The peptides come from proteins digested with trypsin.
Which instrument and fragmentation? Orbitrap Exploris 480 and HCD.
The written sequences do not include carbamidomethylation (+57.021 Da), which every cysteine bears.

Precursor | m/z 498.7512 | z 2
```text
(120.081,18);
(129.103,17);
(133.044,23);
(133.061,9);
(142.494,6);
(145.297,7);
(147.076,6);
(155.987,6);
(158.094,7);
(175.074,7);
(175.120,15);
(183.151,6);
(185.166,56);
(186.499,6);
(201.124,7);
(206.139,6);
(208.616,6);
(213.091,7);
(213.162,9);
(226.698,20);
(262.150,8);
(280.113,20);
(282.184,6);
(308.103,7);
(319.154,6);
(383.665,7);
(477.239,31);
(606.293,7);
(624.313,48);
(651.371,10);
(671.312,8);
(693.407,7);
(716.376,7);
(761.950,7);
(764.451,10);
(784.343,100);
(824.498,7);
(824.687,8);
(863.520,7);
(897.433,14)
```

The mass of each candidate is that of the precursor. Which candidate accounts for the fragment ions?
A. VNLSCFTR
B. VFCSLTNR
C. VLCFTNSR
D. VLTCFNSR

Candidate C, VLCFTNSR.

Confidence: 0.99
Matched peaks:
m/z 175.120: y1
m/z 262.150: y2
m/z 477.239: y4
m/z 624.313: y5
m/z 784.343: y6
m/z 897.433: y7
m/z 213.162: b2
m/z 158.094: y1-NH3
m/z 606.293: y5-H2O
m/z 383.665: y6-H2O²⁺
m/z 185.166: a2
m/z 120.081: immonium F
m/z 133.044: immonium C(cam)